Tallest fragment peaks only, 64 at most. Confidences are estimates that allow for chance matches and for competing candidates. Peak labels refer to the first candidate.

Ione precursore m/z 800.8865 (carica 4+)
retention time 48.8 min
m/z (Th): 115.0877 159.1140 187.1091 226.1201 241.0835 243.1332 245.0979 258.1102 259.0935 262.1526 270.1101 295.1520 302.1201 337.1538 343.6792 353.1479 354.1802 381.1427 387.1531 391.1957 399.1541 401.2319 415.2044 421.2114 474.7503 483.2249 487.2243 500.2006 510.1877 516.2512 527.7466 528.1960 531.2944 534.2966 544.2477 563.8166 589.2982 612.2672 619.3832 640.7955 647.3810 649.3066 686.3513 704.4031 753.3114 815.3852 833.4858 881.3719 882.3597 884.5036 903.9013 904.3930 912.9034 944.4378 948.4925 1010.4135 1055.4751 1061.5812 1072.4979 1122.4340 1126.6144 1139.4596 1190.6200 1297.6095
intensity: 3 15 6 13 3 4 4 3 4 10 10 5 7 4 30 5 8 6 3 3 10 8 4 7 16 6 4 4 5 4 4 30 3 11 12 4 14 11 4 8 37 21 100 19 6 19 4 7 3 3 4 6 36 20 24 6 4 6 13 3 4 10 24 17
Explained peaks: y2 (262.1526); y3 (391.1957); y5 (589.2982); y5++ (295.1520); y6 (686.3513); y6++ (343.6792); y8 (944.4378); y9 (1072.4979); y11 (1297.6095); y11++ (649.3066); y16++ (912.9034); b2 (187.1091); b8 (833.4858); y9-NH3 (1055.4751); y9-H2O++ (527.7466); y11-NH3++ (640.7955); y16-H2O++ (903.9013); y16-NH3++ (904.3930); a2 (159.1140); PQ internal (226.1201); EE-H2O internal (241.0835); EL internal (243.1332); PM[+15.9949] internal (245.0979); QE internal (258.1102); EE internal (259.0935); PGD internal (270.1101); GPM[+15.9949] internal (302.1201); PQQ internal (354.1802); QEE internal (387.1531); EPGD internal (399.1541); IGPM[+15.9949] internal (415.2044); PPPE internal (421.2114); EPQQ internal (483.2249); PM[+15.9949]LE internal (487.2243); PGDEE internal (528.1960); PPPEL internal (534.2966); PQQEE internal (612.2672); PPPELI internal (647.3810)
Likeliest peptide: SVPPPELIGPM[+15.9949]LEPGDEEPQQEEPPTESR
Conf.: fairly confident, 90%
Modified residues: oxidation on M11 | Chemical formula: C137H214N34O52S | Calculated monoisotopic mass: 3199.4867 Da | Mass error: +9.4 ppm | Backbone bonds with an ion: 10 of 28 | Protein: X antigen family member 3 (XAGE3, Q8WTP9) | Location: 16-44 | Precursor neutral mass: 3199.517 Da | Residues whose order the peaks leave open: S1-V2, P3-I8, G9-E13, P14-E18, P19-Q20, P25-T26, S28-R29

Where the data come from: Sample origin: Homo sapiens. Proteins were subjected to digestion with trypsin. Spectra were acquired by HCD fragmentation.